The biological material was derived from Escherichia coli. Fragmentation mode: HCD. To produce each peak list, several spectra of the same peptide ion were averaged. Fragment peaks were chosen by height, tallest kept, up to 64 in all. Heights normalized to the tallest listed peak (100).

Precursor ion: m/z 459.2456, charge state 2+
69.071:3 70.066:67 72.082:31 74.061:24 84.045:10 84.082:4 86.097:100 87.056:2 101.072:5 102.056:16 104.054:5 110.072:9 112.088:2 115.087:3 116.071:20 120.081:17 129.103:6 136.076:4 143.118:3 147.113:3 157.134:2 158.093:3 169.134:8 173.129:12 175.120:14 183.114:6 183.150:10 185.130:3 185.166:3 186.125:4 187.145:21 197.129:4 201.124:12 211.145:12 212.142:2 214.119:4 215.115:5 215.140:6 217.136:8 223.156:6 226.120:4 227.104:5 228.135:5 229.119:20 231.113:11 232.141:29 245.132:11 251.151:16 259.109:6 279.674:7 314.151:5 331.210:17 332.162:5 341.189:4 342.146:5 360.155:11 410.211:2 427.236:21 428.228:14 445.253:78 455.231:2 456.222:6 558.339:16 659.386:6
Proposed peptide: Q[-17.0265]FTINVGR (prob. 99%)
Molecular formula: C41H64N12O12 | Share of listed intensity explained: 61% | Bond coverage: 6 of 7 | Protein: Outer-membrane lipoprotein carrier protein (lolA, P61316) | Location: 147-154 | Protein's organism: Escherichia coli
Peak labels: 175.120 -> y1, 232.141 -> y2, 331.210 -> y3, 445.253 -> y4, 558.339 -> y5, 279.674 -> y5++, 659.386 -> y6, 259.109 -> b2, 360.155 -> b3, 158.093 -> y1-NH3, 215.115 -> y2-NH3, 427.236 -> y4-H2O, 428.228 -> y4-NH3, 342.146 -> b3-H2O, 455.231 -> b4-H2O, 84.045 -> a1, 231.113 -> a2, 332.162 -> a3, 186.125 -> internal NV-CO, 187.145 -> internal TI-CO, 197.129 -> internal TI-H2O, 214.119 -> internal NV, 215.140 -> internal TI, 228.135 -> internal IN, 72.082 -> immonium V, 74.061 -> immonium T, 86.097 -> immonium L/I, 87.056 -> immonium N, 112.088 -> immonium R-NH3, 120.081 -> immonium F